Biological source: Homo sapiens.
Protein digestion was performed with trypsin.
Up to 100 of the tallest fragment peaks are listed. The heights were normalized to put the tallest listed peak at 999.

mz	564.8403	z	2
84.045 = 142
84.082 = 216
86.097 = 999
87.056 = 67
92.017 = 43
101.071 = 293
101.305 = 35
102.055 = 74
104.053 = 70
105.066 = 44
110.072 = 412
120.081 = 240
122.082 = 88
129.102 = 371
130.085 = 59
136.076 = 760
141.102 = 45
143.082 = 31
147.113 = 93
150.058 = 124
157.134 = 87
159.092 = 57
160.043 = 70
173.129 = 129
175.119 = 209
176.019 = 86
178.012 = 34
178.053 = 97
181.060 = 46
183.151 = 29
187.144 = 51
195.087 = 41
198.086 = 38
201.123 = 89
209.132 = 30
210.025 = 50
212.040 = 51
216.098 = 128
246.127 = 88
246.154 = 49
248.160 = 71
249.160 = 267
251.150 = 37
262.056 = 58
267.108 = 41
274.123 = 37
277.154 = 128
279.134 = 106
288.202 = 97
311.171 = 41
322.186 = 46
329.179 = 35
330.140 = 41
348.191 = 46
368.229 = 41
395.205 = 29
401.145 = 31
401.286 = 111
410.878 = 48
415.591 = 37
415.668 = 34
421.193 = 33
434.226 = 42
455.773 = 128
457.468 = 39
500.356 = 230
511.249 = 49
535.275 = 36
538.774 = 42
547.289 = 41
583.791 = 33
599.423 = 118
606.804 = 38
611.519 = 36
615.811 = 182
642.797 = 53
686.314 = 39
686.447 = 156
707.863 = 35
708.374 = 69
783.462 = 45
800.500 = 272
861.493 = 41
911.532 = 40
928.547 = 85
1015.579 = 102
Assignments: 84.05 [immonium Q-NH3]; 86.10 [immonium L/I]; 87.06 [immonium N]; 101.07 [immonium Q]; 173.13 [a_2+]; 175.12 [y_1+]; 201.12 [b_2+]; 288.20 [y_2+]; 311.17 [b_3-H2O+]; 329.18 [b_3+]; 330.14 [int SQN]; 401.29 [y_3+]; 455.77 [y_8-H2O++]; 500.36 [y_4+]; 599.42 [y_5+]; 686.45 [y_6+]; 783.46 [y_7-NH3+]; 800.50 [y_7+]; 911.53 [y_8-NH3+]; 928.55 [y_8+]; 1015.58 [y_9+]
ID: ISQNSVVIIR
Reliability: 0.99
Calculated mass: 1127.6663 Da | Error: -0.2 ppm | Share of listed intensity explained: 38% | Bonds covered: 9 of 9 | From protein: ATP-dependent RNA helicase A (DHX9, Q08211) | Measured neutral mass: 1127.666 Da | Cleavage: one end was not made by the enzyme